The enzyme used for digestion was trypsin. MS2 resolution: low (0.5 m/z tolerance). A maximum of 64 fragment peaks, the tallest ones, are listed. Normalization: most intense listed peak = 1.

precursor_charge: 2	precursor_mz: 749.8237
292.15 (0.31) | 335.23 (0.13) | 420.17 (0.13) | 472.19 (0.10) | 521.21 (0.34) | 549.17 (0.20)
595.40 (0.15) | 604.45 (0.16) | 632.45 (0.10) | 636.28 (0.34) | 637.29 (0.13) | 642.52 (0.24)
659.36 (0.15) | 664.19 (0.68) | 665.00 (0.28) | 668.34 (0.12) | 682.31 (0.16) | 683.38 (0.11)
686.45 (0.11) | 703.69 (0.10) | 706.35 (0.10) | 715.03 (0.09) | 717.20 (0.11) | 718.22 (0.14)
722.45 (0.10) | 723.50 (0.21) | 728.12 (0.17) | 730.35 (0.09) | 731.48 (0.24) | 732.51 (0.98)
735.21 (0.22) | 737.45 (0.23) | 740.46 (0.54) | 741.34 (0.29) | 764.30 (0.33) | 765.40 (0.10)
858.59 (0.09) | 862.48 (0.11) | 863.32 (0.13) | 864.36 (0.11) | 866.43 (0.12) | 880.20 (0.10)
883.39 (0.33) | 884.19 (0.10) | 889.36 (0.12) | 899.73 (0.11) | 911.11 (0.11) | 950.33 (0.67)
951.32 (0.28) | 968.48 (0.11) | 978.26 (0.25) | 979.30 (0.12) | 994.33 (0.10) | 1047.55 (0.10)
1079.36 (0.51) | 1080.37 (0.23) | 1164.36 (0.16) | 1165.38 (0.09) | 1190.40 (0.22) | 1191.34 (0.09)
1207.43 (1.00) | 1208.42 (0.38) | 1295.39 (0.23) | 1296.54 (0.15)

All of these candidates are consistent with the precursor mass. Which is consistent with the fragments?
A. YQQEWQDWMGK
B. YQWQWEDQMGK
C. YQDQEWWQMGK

A (YQQEWQDWMGK). Matching b and y ions: 17 for A, 7 for B and 8 for C.

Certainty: 99%
Labelled peaks: 292.15 b2+, 335.23 y3+, 420.17 b3+, 521.21 y4+, 549.17 b4+, 604.45 y9++, 636.28 y5+, 637.29 y5+ iso1, 668.34 y10++, 717.20 b5-H2O+, 718.22 b5-NH3+, 735.21 b5+, 740.46 p-H2O++, 764.30 y6+, 765.40 y6+ iso1, 863.32 b6+, 950.33 y7+, 951.32 y7+ iso1, 978.26 b7+, 979.30 b7+ iso1, 1079.36 y8+, 1080.37 y8+ iso1, 1164.36 b8+, 1165.38 b8+ iso1, 1190.40 y9-NH3+, 1191.34 y9-NH3+ iso1, 1207.43 y9+, 1208.42 y9+ iso1, 1295.39 b9+, 1296.54 b9+ iso1